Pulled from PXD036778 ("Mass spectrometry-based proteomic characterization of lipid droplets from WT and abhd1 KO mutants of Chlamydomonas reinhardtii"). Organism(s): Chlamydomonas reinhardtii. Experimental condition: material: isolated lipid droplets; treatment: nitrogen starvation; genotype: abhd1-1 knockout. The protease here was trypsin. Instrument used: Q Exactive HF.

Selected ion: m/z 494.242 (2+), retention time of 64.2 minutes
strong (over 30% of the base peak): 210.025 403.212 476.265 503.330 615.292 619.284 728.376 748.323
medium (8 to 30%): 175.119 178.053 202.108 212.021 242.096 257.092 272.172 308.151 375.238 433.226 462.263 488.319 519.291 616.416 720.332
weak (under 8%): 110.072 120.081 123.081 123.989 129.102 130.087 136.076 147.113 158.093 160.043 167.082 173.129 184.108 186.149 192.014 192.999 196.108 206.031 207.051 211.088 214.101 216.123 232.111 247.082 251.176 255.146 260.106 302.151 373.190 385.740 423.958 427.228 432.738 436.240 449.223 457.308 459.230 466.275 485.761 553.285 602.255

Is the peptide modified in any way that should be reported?
Negative.

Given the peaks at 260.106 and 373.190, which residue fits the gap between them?
The interval measures 113.084 and matches leucine or isoleucine (L/I), residue mass 113.084.

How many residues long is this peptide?
Number of residues: 8.

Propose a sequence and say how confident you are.
QMIPDMPR, probability 0.99

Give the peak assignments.
y1-NH3 at 158.09, y1 at 175.12, a2 at 232.11, b2-H2O at 242.10, y2-NH3 at 255.15, b2 at 260.11, y2 at 272.17, y5 2+ at 308.15, b3 at 373.19, y3 at 403.21, y5 at 615.29, y6 at 728.38

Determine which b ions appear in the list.
b2 and b3.